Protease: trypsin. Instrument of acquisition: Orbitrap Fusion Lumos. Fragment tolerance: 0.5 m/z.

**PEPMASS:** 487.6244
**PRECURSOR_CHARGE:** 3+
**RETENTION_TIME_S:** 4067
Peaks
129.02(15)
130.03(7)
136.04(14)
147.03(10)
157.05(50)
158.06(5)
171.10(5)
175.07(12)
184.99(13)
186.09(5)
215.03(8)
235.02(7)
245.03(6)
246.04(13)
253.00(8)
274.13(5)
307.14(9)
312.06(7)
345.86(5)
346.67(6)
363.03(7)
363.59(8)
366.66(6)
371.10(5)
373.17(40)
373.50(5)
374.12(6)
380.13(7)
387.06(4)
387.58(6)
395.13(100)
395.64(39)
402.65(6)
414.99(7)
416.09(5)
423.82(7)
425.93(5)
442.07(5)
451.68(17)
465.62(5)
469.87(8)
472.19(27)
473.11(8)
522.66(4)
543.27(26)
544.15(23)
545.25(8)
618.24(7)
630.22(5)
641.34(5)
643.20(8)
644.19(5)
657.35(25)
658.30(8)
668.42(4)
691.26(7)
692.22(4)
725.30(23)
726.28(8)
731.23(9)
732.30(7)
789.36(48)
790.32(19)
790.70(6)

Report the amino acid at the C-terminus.
The residue is arginine (R).

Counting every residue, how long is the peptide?
The peptide is 13 residues long.

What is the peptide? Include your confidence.
VKKGDIYNAVVVR (confidence 99%)

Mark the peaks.
136.04 = imm. Y | 157.05 = y1-18 | 175.07 = y1 | 274.13 = y2 | 307.14 = b8^3+ | 373.17 = y3 | 395.13 = b4-18 | 472.19 = y4 | 473.11 = y4 isotope | 543.27 = y5 | 641.34 = b6 | 657.35 = y6 | 658.30 = y6 isotope